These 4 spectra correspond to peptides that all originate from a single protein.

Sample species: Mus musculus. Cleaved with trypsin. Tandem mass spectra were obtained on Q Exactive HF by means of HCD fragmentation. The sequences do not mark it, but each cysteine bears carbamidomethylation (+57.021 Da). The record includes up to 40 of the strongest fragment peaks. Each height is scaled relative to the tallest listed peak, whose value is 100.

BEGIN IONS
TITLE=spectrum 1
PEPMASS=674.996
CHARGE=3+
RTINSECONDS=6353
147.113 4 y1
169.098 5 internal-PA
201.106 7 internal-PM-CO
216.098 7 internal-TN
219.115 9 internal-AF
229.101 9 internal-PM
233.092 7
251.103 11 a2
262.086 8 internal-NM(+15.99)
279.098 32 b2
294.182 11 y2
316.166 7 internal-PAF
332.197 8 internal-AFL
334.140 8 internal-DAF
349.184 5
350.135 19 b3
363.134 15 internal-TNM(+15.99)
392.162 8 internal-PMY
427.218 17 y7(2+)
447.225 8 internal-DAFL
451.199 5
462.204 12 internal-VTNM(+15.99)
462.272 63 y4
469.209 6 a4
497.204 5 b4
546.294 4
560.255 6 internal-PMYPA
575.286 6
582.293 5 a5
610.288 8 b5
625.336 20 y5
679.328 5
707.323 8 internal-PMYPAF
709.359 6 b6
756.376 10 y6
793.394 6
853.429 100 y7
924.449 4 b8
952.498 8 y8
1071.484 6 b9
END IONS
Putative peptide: YDAFLVTNM(+15.99)VPMYPAFK (near certain, 99%)

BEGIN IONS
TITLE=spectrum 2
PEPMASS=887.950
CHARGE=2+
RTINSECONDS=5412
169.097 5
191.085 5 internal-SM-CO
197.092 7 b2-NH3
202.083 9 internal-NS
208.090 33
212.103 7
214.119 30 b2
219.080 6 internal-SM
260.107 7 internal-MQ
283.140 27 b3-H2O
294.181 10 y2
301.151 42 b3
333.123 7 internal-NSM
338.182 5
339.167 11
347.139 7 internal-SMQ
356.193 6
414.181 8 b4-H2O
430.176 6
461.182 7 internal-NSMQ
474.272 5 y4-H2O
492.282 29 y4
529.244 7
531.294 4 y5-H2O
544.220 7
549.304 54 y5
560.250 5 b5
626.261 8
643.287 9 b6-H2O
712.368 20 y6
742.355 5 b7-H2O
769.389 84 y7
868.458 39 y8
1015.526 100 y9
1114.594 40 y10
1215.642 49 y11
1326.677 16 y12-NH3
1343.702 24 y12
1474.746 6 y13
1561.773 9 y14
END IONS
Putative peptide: VNSMQTVFVGYGPTFK (near certain, 99%)

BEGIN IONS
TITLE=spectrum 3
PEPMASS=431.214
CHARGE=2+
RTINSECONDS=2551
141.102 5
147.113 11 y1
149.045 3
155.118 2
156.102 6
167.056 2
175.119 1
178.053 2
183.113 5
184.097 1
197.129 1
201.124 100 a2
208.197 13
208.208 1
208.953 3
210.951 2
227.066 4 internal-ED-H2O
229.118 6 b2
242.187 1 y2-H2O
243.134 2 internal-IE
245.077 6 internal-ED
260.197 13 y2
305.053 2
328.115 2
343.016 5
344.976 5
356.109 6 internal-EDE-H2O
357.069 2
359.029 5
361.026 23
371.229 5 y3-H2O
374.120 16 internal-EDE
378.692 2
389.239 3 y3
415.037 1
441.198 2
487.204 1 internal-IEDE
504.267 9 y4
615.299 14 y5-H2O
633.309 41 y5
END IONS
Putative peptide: DIEDEIK (near certain, 99%)

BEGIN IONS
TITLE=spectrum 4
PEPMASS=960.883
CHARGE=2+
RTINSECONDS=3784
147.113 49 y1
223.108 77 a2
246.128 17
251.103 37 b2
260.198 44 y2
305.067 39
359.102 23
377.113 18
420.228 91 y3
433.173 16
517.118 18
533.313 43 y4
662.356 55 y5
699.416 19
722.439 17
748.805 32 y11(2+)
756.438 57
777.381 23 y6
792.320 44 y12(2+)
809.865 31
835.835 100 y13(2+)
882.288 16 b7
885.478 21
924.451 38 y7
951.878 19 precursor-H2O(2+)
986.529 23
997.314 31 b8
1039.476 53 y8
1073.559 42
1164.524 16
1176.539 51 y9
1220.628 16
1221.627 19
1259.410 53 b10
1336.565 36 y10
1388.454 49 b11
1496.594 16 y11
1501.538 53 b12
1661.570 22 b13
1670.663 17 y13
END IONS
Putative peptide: SYSSCCHDFDELCLK (near certain, 99%)

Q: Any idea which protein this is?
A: Autotaxin (Enpp2, Q9R1E6).

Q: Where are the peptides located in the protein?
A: SYSSCCHDFDELCLK (81-95), VNSMQTVFVGYGPTFK (480-495), YDAFLVTNMVPMYPAFK (693-709), DIEDEIK (747-753).

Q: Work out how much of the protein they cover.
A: 55 of 862 residues, which is 6%.